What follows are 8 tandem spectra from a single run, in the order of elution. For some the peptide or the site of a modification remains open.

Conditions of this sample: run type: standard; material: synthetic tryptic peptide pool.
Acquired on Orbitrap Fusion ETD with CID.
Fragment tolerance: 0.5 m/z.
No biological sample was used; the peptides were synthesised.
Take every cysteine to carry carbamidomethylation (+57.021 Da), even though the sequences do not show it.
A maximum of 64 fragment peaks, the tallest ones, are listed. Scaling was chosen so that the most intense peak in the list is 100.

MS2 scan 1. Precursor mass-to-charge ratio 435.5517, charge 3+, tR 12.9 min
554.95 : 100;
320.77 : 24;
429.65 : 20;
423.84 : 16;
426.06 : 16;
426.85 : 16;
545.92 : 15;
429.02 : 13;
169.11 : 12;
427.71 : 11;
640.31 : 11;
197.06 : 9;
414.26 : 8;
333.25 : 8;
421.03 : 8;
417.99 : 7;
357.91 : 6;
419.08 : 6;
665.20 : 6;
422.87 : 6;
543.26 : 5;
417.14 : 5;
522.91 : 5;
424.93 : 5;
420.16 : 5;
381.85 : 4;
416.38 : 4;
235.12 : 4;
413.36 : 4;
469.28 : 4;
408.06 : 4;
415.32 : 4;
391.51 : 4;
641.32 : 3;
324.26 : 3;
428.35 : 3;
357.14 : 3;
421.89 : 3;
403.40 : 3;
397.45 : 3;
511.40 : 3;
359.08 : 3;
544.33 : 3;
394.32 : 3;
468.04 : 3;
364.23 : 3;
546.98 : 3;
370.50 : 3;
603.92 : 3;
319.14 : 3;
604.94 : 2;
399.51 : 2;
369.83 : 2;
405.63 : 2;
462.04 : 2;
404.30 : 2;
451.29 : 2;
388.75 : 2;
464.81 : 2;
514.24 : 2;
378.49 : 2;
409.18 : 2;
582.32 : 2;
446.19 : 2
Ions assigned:
| m/z | ion |
|---|---|
| 446.19 | y4 |
| 543.26 | y5 |
| 640.31 | y6 |
| 320.77 | y6++ |
| 554.95 | y10++ |
| 197.06 | b2 |
| 665.20 | b6 |
| 333.25 | b6++ |
| 545.92 | y10-H2O++ |
| 169.11 | a2 |
| 429.65 | parent-H2O+++ |
| 641.32 | y6 isotope |
Plausible peptides:
1. PVPHSM[Oxidation]PPSPSR, firm

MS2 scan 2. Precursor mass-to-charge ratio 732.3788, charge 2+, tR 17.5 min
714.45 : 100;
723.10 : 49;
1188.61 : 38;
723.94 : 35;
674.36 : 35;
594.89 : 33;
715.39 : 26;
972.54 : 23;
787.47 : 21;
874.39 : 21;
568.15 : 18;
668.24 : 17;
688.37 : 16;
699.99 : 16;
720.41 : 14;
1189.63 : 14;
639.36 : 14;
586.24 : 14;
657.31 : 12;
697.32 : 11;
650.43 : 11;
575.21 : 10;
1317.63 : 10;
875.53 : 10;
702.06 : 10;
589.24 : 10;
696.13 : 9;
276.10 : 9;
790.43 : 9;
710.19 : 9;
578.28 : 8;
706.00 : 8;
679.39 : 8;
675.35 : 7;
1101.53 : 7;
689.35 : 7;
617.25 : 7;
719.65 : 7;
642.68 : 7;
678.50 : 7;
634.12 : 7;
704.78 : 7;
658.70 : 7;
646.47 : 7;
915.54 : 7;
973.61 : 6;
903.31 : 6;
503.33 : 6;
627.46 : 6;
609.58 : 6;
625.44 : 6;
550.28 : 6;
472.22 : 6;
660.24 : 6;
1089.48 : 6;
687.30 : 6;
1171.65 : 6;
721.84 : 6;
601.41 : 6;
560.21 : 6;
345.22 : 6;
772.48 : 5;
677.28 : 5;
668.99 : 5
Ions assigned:
| m/z | ion |
|---|---|
| 503.33 | y4 |
| 617.25 | y5 |
| 674.36 | y6 |
| 787.47 | y7 |
| 915.54 | y8 |
| 972.54 | y9 |
| 1101.53 | y10 |
| 1188.61 | y11 |
| 677.28 | b6 |
| 790.43 | b7 |
| 1089.48 | b10 |
| 1317.63 | b12 |
| 657.31 | y6-NH3 |
| 345.22 | b3-H2O |
| 660.24 | b6-NH3 |
| 772.48 | b7-H2O |
| 276.10 | b2 or y2 |
| 594.89 | y11++ or b11++ |
| 723.10 | parent-H2O++ |
| 675.35 | y6 isotope |
| 973.61 | y9 isotope |
| 1189.63 | y11 isotope |
Plausible peptides:
1. FQSEGKIGNQVEK, firm

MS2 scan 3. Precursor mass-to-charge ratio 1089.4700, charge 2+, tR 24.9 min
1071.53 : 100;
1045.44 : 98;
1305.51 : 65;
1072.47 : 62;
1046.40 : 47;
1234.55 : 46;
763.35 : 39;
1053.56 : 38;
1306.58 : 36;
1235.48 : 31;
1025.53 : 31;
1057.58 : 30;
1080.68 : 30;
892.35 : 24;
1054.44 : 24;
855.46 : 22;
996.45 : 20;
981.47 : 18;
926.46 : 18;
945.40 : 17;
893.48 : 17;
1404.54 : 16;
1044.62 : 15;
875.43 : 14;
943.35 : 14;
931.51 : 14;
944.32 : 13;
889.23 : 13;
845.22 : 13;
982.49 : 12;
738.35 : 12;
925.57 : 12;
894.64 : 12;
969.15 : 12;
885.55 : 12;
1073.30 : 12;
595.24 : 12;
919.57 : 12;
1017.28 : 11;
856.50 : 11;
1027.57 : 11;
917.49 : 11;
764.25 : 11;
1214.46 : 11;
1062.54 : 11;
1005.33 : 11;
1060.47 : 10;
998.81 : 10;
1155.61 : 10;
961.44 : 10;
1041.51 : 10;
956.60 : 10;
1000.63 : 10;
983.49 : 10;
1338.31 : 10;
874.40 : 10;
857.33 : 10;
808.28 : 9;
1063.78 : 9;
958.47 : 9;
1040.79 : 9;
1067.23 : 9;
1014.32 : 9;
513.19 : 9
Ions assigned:
| m/z | ion |
|---|---|
| 763.35 | y7 |
| 892.35 | y8 |
| 1005.33 | y9 |
| 1234.55 | y12 |
| 1305.51 | y13 |
| 1404.54 | y14 |
| 981.47 | y19++ |
| 513.19 | b5-H2O |
| 855.46 | b8-H2O |
| 926.46 | b9-H2O |
| 1041.51 | b11-NH3 |
| 1080.68 | parent-H2O++ |
| 764.25 | y7 isotope |
| 856.50 | b8-H2O isotope |
| 893.48 | y8 isotope |
| 1235.48 | y12 isotope |
| 1306.58 | y13 isotope |
Plausible peptides:
1. ESVNTENVAGGDIEGENCGAR, good

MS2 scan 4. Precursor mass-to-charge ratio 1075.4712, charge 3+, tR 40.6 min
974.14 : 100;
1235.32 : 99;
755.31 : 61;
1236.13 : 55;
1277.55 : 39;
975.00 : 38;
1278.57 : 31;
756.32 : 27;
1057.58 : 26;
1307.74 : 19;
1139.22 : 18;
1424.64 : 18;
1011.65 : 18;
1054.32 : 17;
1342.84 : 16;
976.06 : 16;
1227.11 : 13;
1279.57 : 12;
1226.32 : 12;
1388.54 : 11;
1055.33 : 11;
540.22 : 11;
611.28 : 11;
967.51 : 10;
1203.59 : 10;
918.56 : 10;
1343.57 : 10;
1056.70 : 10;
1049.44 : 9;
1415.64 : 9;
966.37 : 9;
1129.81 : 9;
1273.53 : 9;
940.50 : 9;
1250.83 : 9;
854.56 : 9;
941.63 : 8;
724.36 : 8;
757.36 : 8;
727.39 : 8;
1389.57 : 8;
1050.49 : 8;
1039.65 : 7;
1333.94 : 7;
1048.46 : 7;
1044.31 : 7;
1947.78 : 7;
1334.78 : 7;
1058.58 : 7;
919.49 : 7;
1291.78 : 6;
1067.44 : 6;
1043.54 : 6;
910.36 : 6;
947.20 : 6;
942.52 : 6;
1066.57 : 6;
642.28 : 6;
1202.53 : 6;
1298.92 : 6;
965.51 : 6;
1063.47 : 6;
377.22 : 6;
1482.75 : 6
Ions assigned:
| m/z | ion |
|---|---|
| 377.22 | y3 |
| 540.22 | y4 |
| 611.28 | y5 |
| 724.36 | y6 |
| 940.50 | y8 |
| 1202.53 | y10 |
| 1273.53 | y11 |
| 1388.54 | y12 |
| 974.14 | y17++ |
| 1129.81 | y20++ |
| 1235.32 | y22++ |
| 1291.78 | y23++ |
| 642.28 | b6 |
| 755.31 | b7 |
| 966.37 | b9 |
| 1067.44 | b10 |
| 1277.55 | b12 |
| 854.56 | b16++ |
| 918.56 | b17++ |
| 1011.65 | b19++ |
| 1250.83 | b23++ |
| 1342.84 | b25++ |
| 1049.44 | b10-H2O |
| 727.39 | a7 |
| 756.32 | b7 isotope |
| 1278.57 | b12 isotope |
| 1389.57 | y12 isotope |
Plausible peptides:
1. MHMGGQIPNTPLPEGFQDAM[Oxidation]DSELAYDDK via the M+1 peak, fair
2. MHMGGQIPNTPLPEGFQ[Deamidated]DAM[Oxidation]DSELAYDDK, speculative
The extra dalton could be deamidation or an isotope peak.

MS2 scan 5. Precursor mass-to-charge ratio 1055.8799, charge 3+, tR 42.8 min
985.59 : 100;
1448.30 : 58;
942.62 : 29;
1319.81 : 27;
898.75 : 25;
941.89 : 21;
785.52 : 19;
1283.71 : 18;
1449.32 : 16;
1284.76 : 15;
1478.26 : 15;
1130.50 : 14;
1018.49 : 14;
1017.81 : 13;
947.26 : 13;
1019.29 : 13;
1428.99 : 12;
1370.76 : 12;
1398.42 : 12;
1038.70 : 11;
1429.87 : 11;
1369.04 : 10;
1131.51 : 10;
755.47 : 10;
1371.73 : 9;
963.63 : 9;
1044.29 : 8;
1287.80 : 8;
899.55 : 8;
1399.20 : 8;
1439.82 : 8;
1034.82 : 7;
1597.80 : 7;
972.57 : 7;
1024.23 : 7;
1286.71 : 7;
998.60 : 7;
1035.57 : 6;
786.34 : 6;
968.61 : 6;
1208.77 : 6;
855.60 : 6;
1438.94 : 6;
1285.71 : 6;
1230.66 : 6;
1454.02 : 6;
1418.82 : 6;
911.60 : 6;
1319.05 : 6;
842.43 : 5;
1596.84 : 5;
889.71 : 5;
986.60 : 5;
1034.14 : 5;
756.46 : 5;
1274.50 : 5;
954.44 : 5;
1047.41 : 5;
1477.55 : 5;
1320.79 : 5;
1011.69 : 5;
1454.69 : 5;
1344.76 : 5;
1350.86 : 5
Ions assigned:
| m/z | ion |
|---|---|
| 972.57 | y8 |
| 1130.50 | y10 |
| 1344.76 | y12 |
| 785.52 | y14++ |
| 898.75 | y16++ |
| 941.89 | y17++ |
| 1034.14 | y19++ |
| 1283.71 | b12 |
| 1370.76 | b13 |
| 1596.84 | b15 |
| 911.60 | b17++ |
| 1018.49 | b19++ |
| 1398.42 | b26++ |
| 954.44 | y8-H2O |
| 1454.69 | y13-H2O |
| 1131.51 | y10 isotope |
| 1284.76 | b12 isotope |
| 1371.73 | b13 isotope |
Plausible peptides:
1. Q[Deamidated]AVVPLNKM[Oxidation]TAISPEPQTLASTEQNEVPR, tentative
2. QAVVPLN[Deamidated]KM[Oxidation]TAISPEPQTLASTEQNEVPR, speculative
3. QAVVPLNKM[Oxidation]TAISPEPQTLASTEQNEVPR via the M+1 peak, speculative

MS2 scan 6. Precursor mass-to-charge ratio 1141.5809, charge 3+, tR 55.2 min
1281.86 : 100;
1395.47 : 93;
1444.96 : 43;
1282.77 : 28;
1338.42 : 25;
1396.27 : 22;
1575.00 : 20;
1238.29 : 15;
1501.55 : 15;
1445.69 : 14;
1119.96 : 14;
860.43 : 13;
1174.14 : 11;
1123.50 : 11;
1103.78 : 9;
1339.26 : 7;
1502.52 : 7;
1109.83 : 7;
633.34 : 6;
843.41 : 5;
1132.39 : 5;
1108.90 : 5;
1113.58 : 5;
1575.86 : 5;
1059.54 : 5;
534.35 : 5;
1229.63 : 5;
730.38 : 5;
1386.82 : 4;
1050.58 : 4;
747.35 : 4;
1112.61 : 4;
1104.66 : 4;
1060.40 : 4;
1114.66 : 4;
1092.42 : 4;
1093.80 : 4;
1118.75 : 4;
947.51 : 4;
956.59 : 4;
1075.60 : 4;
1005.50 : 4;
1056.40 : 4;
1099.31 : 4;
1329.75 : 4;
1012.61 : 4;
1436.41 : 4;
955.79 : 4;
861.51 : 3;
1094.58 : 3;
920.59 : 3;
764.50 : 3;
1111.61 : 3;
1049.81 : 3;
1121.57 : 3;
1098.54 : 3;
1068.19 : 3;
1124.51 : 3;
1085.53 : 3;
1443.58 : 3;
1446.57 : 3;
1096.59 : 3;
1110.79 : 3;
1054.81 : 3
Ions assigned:
| m/z | ion |
|---|---|
| 764.50 | y7 |
| 1005.50 | y9 |
| 920.59 | y16++ |
| 1012.61 | y18++ |
| 1174.14 | y20++ |
| 1238.29 | y21++ |
| 1281.86 | y22++ |
| 1338.42 | y23++ |
| 1395.47 | y24++ |
| 1444.96 | y25++ |
| 1501.55 | y26++ |
| 1575.00 | y27++ |
| 1103.78 | y28+++ |
| 534.35 | b4 |
| 633.34 | b5 |
| 747.35 | b6 |
| 860.43 | b7 |
| 947.51 | b8 |
| 1075.60 | b9 |
| 730.38 | b6-NH3 |
| 843.41 | b7-NH3 |
| 861.51 | b7 isotope |
Plausible peptides:
1. ICM[Oxidation]IVNISQCYLAYDETLNVLKFSAIAQK via the M+1 peak, firm

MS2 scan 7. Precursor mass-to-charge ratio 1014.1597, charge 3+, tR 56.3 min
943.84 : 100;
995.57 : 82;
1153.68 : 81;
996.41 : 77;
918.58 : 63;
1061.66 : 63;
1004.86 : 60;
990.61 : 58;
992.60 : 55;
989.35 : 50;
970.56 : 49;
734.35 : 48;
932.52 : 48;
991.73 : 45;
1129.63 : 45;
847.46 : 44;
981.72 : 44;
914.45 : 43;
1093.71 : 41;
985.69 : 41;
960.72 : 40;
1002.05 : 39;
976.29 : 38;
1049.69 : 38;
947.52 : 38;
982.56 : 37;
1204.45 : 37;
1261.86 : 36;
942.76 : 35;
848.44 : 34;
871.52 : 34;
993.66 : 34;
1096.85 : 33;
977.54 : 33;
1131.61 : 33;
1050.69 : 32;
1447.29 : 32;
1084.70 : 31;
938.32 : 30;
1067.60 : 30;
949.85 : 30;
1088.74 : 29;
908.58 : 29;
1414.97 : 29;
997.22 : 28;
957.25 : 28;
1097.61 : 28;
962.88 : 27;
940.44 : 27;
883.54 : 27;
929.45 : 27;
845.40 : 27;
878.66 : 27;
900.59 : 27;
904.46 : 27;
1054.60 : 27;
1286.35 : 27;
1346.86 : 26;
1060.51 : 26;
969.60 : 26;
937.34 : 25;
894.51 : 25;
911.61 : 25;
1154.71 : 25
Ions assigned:
| m/z | ion |
|---|---|
| 734.35 | y7 |
| 847.46 | y8 |
| 918.58 | y9 |
| 989.35 | y10 |
| 1060.51 | y11 |
| 943.84 | y17++ |
| 992.60 | y18++ |
| 938.32 | y26+++ |
| 845.40 | b15++ |
| 1204.45 | b22++ |
| 1261.86 | b23++ |
| 1346.86 | b25++ |
| 1088.74 | b20-H2O++ |
| 900.59 | y16++ or b16-H2O++ |
Plausible peptides:
1. DLAARAMNVDPSFWN[Deamidated]QYAAAITNGLAMK, tentative
2. DLAARAMN[Deamidated]VDPSFWNQYAAAITNGLAMK, speculative
3. DLAARAMNVDPSFWNQ[Deamidated]YAAAITNGLAMK, speculative
Localization is not certain.

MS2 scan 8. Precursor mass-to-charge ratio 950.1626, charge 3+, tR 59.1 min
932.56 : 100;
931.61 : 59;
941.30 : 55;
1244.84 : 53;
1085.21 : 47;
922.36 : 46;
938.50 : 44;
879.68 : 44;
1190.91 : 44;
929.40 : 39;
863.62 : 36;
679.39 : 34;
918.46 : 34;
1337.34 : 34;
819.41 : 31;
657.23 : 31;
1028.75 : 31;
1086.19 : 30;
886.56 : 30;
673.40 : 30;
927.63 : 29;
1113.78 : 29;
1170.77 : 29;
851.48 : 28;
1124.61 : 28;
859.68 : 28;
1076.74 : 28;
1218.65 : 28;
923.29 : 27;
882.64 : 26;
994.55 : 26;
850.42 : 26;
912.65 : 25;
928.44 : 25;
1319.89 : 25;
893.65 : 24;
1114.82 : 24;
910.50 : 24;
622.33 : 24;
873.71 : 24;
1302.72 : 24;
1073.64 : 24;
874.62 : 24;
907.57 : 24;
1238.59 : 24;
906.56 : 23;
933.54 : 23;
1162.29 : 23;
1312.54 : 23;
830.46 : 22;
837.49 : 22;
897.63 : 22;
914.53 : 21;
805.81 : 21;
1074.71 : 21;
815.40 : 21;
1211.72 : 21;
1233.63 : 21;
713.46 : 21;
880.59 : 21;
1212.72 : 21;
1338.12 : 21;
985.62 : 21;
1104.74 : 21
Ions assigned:
| m/z | ion |
|---|---|
| 622.33 | y6 |
| 679.39 | y7 |
| 879.68 | y9 |
| 994.55 | y10 |
| 657.23 | b15++ |
| 713.46 | b16++ |
| 805.81 | b18++ |
| 863.62 | b19++ |
| 927.63 | b20++ |
| 1028.75 | b22++ |
| 1085.21 | b23++ |
| 1113.78 | b24++ |
| 1170.77 | b26++ |
| 1337.34 | b29++ |
| 880.59 | y9 isotope |
Plausible peptides:
1. GLGAGHPVPSGGILVLGQDQDSLGGGFSVR via the M+1 peak, good